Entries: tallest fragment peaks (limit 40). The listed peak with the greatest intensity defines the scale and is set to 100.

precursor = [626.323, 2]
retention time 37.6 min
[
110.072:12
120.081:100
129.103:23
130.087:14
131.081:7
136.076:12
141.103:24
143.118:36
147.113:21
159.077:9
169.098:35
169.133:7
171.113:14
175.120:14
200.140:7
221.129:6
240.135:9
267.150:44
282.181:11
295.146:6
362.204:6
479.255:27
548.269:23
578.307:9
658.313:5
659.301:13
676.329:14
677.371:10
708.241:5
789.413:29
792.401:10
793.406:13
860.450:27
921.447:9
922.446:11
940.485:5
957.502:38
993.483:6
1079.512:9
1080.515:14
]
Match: FFPALQGENTK, 0.99
Modifications: none | Share of listed intensity explained: 67% | Bonds covered: 7 of 10 | Observed mass: 1250.631 Da | Order not shown by the fragments: G7-E8, N9-T10
Annotation:
- Imm-F, 120.081
- a2, 267.150
- y9, 957.502
- int(PA), 169.098
- y7, 789.413
- y8, 860.450
- y9 2+, 479.255
- int(PA-CO), 141.103
- y5, 548.269
- y1-H2O, 129.103
- y1, 147.113
- y6, 676.329
- y1-NH3, 130.087
- y6-NH3, 659.301
- int(PAL), 282.181
- y3, 362.204
- b2, 295.146
- y6-H2O, 658.313
- y9-NH3, 940.485
Probably co-isolated: GISAEDVNAAFR, charge 2, m/z 625.31; its peaks: b2 171.113, y1 175.120, y5 578.307, y6 677.371, y7 792.401, y8 921.447, y10 1079.512

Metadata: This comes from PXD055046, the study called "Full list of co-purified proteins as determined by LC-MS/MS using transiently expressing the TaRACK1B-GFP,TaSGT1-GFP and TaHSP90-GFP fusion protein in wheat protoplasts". Taxonomy: Triticum aestivum. The sample: material: protoplasts; genotype: transient expression of TaSGT1-GFP; treatment: bait TaSGT1-GFP; time: 16 h after transfection; extract: immunoprecipitation eluate. The peptides result from digestion with trypsin. Fragmentation was carried out by HCD.